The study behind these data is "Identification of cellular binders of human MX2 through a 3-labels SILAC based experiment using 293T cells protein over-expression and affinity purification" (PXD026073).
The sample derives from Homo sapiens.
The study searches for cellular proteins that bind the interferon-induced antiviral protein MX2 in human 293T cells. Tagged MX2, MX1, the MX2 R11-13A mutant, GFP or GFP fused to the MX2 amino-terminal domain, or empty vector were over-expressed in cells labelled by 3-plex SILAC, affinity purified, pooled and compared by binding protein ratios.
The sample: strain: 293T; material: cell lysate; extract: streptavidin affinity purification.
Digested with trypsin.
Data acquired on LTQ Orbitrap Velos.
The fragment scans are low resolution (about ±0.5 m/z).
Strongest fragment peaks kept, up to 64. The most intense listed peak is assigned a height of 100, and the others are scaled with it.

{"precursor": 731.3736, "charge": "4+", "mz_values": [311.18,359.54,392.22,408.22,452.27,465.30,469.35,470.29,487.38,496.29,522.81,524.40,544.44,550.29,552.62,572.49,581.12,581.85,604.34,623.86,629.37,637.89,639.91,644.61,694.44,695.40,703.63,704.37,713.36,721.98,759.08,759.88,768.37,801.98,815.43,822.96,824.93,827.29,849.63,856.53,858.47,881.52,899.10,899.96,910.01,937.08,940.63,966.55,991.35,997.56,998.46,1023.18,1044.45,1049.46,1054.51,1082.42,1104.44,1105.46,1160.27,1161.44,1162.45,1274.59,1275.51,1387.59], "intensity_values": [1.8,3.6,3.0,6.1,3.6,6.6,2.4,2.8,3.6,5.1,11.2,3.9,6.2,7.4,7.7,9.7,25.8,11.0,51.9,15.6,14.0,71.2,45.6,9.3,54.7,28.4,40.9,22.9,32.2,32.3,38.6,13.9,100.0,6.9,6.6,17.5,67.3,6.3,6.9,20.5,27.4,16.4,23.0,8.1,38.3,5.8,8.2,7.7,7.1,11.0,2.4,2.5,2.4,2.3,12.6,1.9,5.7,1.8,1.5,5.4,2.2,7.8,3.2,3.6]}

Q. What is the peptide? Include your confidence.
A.
- LNQSQR[Label:13C(6)]EELGLIEQAYDNPHEALSR[Label:13C(6)] (0.99)

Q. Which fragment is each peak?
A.
  768.37 y(13)^2+
  637.89 b(11)^2+
  824.93 y(14)^2+
  694.44 b(12)^2+
  604.34 y(10)^2+
  639.91 y(11)^2+
  703.63 y(12)^2+
  759.08 b(13)^2+
  910.01 y(16)^2+
  858.47 b(15)^2+
  581.12 y(5) or b(10)^2+
  899.10 y(23)^3+
  856.53 y(22)^3+
  822.96 b(14)^2+
  881.52 y(15)^2+
  1054.51 b(18)^2+
  522.81 y(9)^2+
  997.56 b(17)^2+
  572.49 b(10)-H2O^2+
  1274.59 b(11)
  966.55 y(17)^2+
  991.35 b(8)
  849.63 b(15)-H2O^2+
  465.30 y(8)^2+
  815.43 y(7)
  408.22 y(7)^2+
  1104.44 b(9)
  1161.44 b(10)
  496.29 b(8)^2+
  452.27 y(4)
  1387.59 b(12)
  1275.51 b(11) iso1
  1044.45 y(9)
  1162.45 b(10) iso1
  1105.46 b(9) iso1